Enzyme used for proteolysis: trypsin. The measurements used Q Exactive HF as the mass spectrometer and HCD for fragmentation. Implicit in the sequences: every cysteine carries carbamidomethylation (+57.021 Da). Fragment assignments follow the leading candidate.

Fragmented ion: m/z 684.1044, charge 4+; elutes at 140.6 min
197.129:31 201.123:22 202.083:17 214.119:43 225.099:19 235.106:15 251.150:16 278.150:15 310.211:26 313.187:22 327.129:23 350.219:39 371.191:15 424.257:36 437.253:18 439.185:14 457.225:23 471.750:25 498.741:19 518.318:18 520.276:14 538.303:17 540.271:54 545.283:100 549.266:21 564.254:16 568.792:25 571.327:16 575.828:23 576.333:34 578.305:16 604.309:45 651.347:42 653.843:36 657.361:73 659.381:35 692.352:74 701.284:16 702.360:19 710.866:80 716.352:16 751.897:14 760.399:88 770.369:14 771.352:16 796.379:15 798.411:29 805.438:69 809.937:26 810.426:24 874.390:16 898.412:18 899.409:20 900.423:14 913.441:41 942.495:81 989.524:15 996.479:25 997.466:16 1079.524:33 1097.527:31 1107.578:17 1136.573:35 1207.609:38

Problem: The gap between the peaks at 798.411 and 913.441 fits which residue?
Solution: A gap of 115.030 fits aspartate (D), residue mass 115.027.

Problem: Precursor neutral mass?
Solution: 2732.388 Da [(m/z − 1.00728) × 4].

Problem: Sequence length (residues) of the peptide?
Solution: The peptide is 24 residues long.

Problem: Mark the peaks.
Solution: 545.283 (y4), 692.352 (y5), 805.438 (y6), 942.495 (y7), 471.750 (y7²⁺), 1136.573 (y9), 568.792 (y9²⁺), 1207.609 (y10), 604.309 (y10²⁺), 653.843 (y11²⁺), 710.866 (y12²⁺), 760.399 (y13²⁺), 809.937 (y14²⁺), 350.219 (b3), 437.253 (b4), 651.347 (b6), 798.411 (b7), 913.441 (b8), 457.225 (b8²⁺), 996.479 (b9-H2O), 498.741 (b9-H2O²⁺), 1097.527 (b10-H2O), 549.266 (b10-H2O²⁺), 201.123 (int. TV), 214.119 (int. VN), 225.099 (int. HS), 251.150 (int. HL), 313.187 (int. VVN)

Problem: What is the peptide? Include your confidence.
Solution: IVHSVDFDTTVVNVAGHHLFPSWR (99%)

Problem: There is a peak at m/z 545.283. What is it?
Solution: The annotation at m/z 545.283 is y4, which stands for the last 4 residues (PSWR), charge 1+.